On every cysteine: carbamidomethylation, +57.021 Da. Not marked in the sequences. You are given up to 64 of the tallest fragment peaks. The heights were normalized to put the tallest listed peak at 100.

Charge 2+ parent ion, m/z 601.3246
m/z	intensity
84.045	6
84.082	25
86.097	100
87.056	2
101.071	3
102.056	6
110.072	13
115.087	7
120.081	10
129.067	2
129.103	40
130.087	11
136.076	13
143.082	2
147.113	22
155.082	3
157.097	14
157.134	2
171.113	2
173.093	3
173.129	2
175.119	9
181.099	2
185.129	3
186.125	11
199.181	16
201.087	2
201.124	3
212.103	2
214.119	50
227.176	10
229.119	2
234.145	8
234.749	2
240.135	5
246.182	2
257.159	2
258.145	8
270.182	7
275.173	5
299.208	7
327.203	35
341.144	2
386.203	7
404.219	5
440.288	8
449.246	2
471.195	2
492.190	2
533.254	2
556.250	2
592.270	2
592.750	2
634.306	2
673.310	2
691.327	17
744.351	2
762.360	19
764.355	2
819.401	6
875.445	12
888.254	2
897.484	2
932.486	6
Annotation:
| m/z | ion |
|---|---|
| 147.113 | y1 |
| 275.173 | y2 |
| 404.219 | y3 |
| 533.254 | y4 |
| 634.306 | y5 |
| 691.327 | y6 |
| 762.360 | y7 |
| 875.445 | y8 |
| 214.119 | b2 |
| 327.203 | b3 |
| 440.288 | b4 |
| 129.103 | y1-H2O |
| 130.087 | y1-NH3 |
| 257.159 | y2-H2O |
| 258.145 | y2-NH3 |
| 386.203 | y3-H2O |
| 673.310 | y6-H2O |
| 744.351 | y7-H2O |
| 186.125 | a2 |
| 299.208 | a3 |
| 129.067 | AG internal |
| 157.134 | LA-CO internal |
| 185.129 | LA internal |
| 199.181 | II-CO internal |
| 227.176 | II internal |
| 84.045 | imm. E-H2O |
| 84.082 | imm. K-NH3 |
| 86.097 | imm. L/I |
| 101.071 | imm. Q |
| 102.056 | imm. E |
Suggested sequence: (+43.01)-GIILAGTEEQK
Estimated confidence: 0.99
Monoisotopic mass: 1200.6350 Da; Precursor mass error: -0.3 ppm; Precursor neutral mass: 1200.635 Da; Residues the ladder does not order: G1-I2

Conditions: Species: Homo sapiens. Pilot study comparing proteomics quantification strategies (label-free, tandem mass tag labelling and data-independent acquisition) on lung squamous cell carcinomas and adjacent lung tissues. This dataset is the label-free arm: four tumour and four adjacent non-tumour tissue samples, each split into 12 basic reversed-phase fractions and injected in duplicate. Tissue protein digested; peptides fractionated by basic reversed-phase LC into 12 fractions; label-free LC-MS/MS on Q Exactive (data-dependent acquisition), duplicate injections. Experimental condition: material: lung tissue; clinical group: lung squamous cell carcinoma tumor; method: label-free LC-MS/MS, Q Exactive, basic reversed-phase fractionation; fraction: bRPLC fraction 04. The sample was digested using trypsin. Peptide fragmentation: HCD.